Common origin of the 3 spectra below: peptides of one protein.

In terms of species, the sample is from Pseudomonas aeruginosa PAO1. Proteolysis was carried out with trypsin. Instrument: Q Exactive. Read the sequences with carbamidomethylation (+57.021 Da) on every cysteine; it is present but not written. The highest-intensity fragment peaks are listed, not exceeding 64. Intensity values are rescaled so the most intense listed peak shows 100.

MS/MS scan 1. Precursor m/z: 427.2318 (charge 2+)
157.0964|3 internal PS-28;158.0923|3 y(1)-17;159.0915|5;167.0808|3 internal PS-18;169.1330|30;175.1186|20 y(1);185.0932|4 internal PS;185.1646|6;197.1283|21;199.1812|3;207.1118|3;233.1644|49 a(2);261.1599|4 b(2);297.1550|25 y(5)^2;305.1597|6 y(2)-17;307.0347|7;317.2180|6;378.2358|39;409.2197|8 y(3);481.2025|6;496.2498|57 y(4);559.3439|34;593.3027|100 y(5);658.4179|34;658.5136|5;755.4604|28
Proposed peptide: LFPSSFR - 98%

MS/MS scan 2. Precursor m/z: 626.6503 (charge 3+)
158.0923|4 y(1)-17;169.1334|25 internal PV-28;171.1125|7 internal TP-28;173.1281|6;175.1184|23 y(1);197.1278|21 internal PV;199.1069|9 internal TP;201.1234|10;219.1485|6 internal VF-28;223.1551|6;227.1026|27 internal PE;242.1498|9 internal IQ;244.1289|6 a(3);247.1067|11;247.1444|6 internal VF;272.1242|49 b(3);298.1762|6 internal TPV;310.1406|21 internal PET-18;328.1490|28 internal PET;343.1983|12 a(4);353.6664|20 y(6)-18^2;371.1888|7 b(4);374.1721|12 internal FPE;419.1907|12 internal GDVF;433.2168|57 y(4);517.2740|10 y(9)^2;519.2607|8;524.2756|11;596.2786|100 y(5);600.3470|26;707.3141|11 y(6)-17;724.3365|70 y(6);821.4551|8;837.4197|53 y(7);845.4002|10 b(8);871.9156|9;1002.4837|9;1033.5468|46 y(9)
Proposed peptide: VGDVFPETPVIQYGNSR - 99%

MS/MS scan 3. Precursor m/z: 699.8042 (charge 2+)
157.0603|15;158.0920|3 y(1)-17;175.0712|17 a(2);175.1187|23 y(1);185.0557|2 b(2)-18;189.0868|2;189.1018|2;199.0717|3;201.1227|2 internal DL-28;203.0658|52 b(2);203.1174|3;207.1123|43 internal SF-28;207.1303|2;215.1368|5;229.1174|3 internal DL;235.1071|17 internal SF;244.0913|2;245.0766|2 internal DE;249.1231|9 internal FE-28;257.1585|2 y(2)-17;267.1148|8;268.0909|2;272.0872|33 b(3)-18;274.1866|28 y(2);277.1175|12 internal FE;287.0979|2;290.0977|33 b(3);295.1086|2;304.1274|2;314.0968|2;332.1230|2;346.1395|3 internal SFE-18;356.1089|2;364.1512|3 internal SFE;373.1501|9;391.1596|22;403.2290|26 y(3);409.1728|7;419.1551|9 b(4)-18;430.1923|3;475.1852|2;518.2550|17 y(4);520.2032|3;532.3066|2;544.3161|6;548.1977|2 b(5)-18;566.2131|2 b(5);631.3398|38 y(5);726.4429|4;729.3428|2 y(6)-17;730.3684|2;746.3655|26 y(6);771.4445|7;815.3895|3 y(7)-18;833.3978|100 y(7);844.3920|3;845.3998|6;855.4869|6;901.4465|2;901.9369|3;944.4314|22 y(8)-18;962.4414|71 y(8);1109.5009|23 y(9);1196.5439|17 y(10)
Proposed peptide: SDSFESDLDEVR - 99%

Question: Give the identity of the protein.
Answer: Tyrosine porin OpdT (opdT, Q9I0X7).

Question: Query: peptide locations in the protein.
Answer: VGDVFPETPVIQYGNSR (149-165), LFPSSFR (166-172), SDSFESDLDEVR (427-438).

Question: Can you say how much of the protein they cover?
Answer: In residues: 36 of 448, or 8%.